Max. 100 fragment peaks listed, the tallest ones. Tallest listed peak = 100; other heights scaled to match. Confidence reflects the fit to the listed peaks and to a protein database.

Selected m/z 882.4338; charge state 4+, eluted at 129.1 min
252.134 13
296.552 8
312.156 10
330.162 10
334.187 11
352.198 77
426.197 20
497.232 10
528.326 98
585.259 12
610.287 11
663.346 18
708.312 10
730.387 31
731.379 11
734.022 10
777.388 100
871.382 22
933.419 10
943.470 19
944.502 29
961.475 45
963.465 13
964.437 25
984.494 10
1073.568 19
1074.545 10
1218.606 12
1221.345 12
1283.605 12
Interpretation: TLHPDVNPSPTAAEDFAEAKQAYETLSDPQKR
Match probability: 90%
Mods: none
Formula: C153H236N42O54
Theoretical neutral mass: 3525.7012 Da
Cleavages seen: 7 of 31
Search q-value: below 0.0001
From protein: Chaperone protein DNAJ, putative (LtaPh_0409100, A0A640K813)
Protein's organism: Leishmania tarentolae
Observed mass: 3525.706 Da
Order not shown by the fragments: T1-H3, P4-V6, P8-S9, P10-Y23, E24-L26, S27-D28, P29-R32
Explained peaks:
312.156,int(PDV)
334.187,b3-18
352.198,b3
426.197,int(PDVN)
528.326,y4
610.287,int(PDVNPS)
663.346,b6
730.387,y6
777.388,b7
943.470,b9-18
961.475,b9
1073.568,y9
1218.606,y10-18

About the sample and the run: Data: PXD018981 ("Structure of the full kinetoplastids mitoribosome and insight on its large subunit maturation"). Species listed for the study: Leishmania tarentolae and Trypanosoma cruzi cruzi. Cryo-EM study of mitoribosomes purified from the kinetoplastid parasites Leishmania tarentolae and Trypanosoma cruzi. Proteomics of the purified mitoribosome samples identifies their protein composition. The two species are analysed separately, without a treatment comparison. Proteolytic enzyme: trypsin. Measured on Q Exactive (HCD).